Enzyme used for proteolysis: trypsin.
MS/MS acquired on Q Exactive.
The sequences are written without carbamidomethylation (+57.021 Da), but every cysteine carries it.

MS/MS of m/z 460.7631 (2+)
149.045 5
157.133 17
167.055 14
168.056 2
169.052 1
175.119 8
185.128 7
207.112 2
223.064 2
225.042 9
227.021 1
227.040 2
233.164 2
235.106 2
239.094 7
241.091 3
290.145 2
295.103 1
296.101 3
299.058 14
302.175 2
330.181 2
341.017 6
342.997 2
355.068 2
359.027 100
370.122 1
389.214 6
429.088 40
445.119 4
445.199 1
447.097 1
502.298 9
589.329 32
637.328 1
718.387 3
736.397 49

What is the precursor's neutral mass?
919.512 Da = 2 × (m/z − 1.00728).

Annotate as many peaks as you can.
175.12 [y1 +R]; 290.15 [y2 +D]; 389.21 [y3 +V]; 502.30 [y4 +L]; 589.33 [y5 +S]; 736.40 [y6 +F]; 185.13 [b2 +AL]; 718.39 [y6-H2O]; 157.13 [a2]

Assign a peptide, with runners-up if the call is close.
ALFSLVDR
Chance of being right: 99%

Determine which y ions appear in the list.
y1, y2, y3, y4, y5 and y6.